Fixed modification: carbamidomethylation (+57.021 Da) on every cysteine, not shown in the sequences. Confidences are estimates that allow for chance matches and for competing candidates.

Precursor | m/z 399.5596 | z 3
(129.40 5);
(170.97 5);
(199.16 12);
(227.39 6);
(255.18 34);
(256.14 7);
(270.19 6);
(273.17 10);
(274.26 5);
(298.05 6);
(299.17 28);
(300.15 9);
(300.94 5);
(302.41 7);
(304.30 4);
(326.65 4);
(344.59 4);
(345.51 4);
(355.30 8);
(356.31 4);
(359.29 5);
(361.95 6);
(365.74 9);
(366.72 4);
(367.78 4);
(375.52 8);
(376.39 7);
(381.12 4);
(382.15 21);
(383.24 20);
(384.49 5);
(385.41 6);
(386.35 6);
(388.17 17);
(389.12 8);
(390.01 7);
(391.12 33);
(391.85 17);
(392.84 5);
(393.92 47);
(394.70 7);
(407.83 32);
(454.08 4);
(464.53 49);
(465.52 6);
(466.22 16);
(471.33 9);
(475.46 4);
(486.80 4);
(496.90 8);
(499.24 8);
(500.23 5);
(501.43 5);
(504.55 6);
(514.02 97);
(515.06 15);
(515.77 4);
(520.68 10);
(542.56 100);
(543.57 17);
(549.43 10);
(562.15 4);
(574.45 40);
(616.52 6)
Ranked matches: {"IGVLPNHPGHR": "very high"}
PTMs: none; Chemical formula: C53H85N19O13; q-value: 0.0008; Source protein: Rab family GTPase (Rab2-1, D8R4N2); Taxon: Selaginella moellendorffii; Measured neutral mass: 1195.657 Da; Residues whose order the peaks leave open: P5-H7, P8-R11
Marked peaks: b2 170.97 | b3 270.19 | p-H2O 3+ 393.92 | y7 2+ 407.83 | y8 2+ 464.53 | y4 466.22 | y9 2+ 514.02 | y10 2+ 542.56

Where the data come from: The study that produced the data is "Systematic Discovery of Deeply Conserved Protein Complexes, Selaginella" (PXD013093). The sample is from Selaginella moellendorffii. Experimental condition: run type: fraction series; material: green tissue; extract: native protein extract, size exclusion chromatography; fraction: SEC fraction 30. Digestion enzyme: trypsin. Mass spectrometer: Orbitrap Fusion Lumos. Fragment m/z values are accurate only to about 0.5.